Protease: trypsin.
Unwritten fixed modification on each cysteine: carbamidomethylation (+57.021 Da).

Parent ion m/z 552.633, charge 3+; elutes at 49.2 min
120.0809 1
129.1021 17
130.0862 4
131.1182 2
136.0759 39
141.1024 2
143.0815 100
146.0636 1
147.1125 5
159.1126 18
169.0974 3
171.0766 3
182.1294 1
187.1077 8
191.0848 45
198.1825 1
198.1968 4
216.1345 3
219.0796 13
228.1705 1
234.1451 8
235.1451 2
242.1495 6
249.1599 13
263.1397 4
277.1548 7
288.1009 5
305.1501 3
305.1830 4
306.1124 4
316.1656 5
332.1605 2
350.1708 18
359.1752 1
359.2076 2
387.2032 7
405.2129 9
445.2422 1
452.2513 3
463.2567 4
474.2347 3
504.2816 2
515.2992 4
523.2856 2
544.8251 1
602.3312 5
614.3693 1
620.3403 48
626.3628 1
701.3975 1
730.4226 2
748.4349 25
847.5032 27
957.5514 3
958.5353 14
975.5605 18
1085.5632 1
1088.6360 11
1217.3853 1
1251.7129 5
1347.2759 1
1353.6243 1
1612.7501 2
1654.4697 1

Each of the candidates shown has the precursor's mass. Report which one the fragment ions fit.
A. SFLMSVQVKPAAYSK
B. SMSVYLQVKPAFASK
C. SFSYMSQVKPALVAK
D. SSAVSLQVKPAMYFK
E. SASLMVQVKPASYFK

SMSVYLQVKPAFASK, choice B. The matched b and y ions number 2 for A, 15 for B, 2 for C, 1 for D and 1 for E.

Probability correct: 0.99
Peak annotations: 120.0809 is immonium F, 129.1021 is y1-H2O+, 130.0862 is y1-NH3+, 136.0759 is immonium Y, 141.1024 is internal-PA-CO, 147.1125 is y1+, 159.1126 is internal-SV-CO, 169.0974 is internal-PA, 187.1077 is internal-SV, 191.0848 is a2+, 216.1345 is y2-H2O+, 219.0796 is b2+, 228.1705 is internal-VK, 234.1451 is y2+, 235.1451 is internal-VY-CO, 242.1495 is internal-LQ, 249.1599 is internal-YL-CO, 263.1397 is internal-VY, 277.1548 is internal-YL, 288.1009 is b3-H2O+, 305.1830 is y3+, 306.1124 is b3+, 316.1656 is internal-PAF, 332.1605 is internal-SVY-H2O, 350.1708 is internal-SVY, 387.2032 is internal-PAFA, 405.2129 is internal-YLQ, 452.2513 is y4+, 463.2567 is internal-SVYL, 474.2347 is internal-PAFAS, 504.2816 is internal-VYLQ, 523.2856 is y5+, 544.8251 is y10++, 602.3312 is y6-H2O+, 620.3403 is y6+, 626.3628 is y11++, 730.4226 is y7-H2O+, 748.4349 is y7+, 847.5032 is y8+, 957.5514 is y9-H2O+, 958.5353 is y9-NH3+, 975.5605 is y9+, 1088.6360 is y10+, 1251.7129 is y11+